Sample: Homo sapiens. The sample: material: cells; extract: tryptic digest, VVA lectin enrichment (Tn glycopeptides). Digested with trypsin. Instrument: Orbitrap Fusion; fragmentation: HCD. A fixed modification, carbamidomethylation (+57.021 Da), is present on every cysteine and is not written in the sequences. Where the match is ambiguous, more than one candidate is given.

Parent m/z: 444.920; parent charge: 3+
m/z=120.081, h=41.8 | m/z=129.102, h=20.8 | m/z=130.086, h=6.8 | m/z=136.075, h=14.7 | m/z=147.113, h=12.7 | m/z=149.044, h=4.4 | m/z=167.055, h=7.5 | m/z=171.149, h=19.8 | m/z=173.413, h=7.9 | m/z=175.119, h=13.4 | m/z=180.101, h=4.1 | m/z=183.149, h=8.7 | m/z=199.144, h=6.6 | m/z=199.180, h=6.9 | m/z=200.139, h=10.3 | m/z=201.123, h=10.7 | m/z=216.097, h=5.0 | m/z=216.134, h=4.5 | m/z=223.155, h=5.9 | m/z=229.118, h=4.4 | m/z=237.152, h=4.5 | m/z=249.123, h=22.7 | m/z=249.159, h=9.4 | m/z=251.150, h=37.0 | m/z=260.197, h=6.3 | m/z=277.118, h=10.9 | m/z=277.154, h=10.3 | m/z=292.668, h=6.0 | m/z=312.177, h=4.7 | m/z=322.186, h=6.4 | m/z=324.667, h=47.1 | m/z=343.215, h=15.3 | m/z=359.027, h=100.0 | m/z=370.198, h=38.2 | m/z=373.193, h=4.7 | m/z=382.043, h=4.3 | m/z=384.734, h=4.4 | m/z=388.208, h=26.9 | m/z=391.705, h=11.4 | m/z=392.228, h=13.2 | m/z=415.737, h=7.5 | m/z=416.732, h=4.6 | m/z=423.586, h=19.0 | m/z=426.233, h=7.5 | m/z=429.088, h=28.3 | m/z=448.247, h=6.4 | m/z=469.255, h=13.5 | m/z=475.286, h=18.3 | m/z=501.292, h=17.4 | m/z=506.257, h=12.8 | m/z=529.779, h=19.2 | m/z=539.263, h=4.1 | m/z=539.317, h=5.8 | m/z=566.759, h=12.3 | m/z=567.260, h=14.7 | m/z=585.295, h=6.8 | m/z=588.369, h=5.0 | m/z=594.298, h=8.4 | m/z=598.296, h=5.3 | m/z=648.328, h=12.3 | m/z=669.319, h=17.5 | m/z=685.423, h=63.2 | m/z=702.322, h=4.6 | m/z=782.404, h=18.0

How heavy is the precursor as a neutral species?
The neutral mass is 1331.738 Da, from (m/z − 1.00728) × 3.

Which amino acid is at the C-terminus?
The residue is lysine (K).

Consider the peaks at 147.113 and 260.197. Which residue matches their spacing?
Delta = 113.084; match: leucine or isoleucine (L/I) (residue mass 113.084).

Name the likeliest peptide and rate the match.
{"HIHLM[Oxidation]PLSQIK": "near certain, 99%"}

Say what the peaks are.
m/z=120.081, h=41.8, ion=? | m/z=129.102, h=20.8, ion=y1-H2O | m/z=130.086, h=6.8, ion=y1-NH3 | m/z=136.075, h=14.7, ion=? | m/z=147.113, h=12.7, ion=y1 | m/z=149.044, h=4.4, ion=? | m/z=167.055, h=7.5, ion=? | m/z=171.149, h=19.8, ion=? | m/z=173.413, h=7.9, ion=? | m/z=175.119, h=13.4, ion=? | m/z=180.101, h=4.1, ion=? | m/z=183.149, h=8.7, ion=? | m/z=199.144, h=6.6, ion=? | m/z=199.180, h=6.9, ion=? | m/z=200.139, h=10.3, ion=? | m/z=201.123, h=10.7, ion=? | m/z=216.097, h=5.0, ion=? | m/z=216.134, h=4.5, ion=? | m/z=223.155, h=5.9, ion=a2 | m/z=229.118, h=4.4, ion=? | m/z=237.152, h=4.5, ion=? | m/z=249.123, h=22.7, ion=? | m/z=249.159, h=9.4, ion=? | m/z=251.150, h=37.0, ion=b2 | m/z=260.197, h=6.3, ion=y2 | m/z=277.118, h=10.9, ion=? | m/z=277.154, h=10.3, ion=? | m/z=292.668, h=6.0, ion=? | m/z=312.177, h=4.7, ion=? | m/z=322.186, h=6.4, ion=? | m/z=324.667, h=47.1, ion=b5(2+) | m/z=343.215, h=15.3, ion=y6(2+) | m/z=359.027, h=100.0, ion=? | m/z=370.198, h=38.2, ion=b3-H2O | m/z=373.193, h=4.7, ion=b6(2+) | m/z=382.043, h=4.3, ion=? | m/z=384.734, h=4.4, ion=y7-CH4SO(2+) | m/z=388.208, h=26.9, ion=b3 | m/z=391.705, h=11.4, ion=? | m/z=392.228, h=13.2, ion=? | m/z=415.737, h=7.5, ion=? | m/z=416.732, h=4.6, ion=y7(2+) | m/z=423.586, h=19.0, ion=precursor-CH4SO(3+) | m/z=426.233, h=7.5, ion=PLSQ internal | m/z=429.088, h=28.3, ion=? | m/z=448.247, h=6.4, ion=? | m/z=469.255, h=13.5, ion=? | m/z=475.286, h=18.3, ion=y4 | m/z=501.292, h=17.4, ion=b4 | m/z=506.257, h=12.8, ion=? | m/z=529.779, h=19.2, ion=? | m/z=539.263, h=4.1, ion=? | m/z=539.317, h=5.8, ion=PLSQI internal | m/z=566.759, h=12.3, ion=? | m/z=567.260, h=14.7, ion=? | m/z=585.295, h=6.8, ion=? | m/z=588.369, h=5.0, ion=y5 | m/z=594.298, h=8.4, ion=? | m/z=598.296, h=5.3, ion=? | m/z=648.328, h=12.3, ion=b5 | m/z=669.319, h=17.5, ion=? | m/z=685.423, h=63.2, ion=y6 | m/z=702.322, h=4.6, ion=? | m/z=782.404, h=18.0, ion=?

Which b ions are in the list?
b2, b3, b4, b5 and b6.

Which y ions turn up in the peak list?
y1, y2, y4, y5, y6 and y7.

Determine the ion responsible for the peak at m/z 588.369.
The signal at m/z 588.369 is annotated y5: the last 5 residues (LSQIK), charge 1+.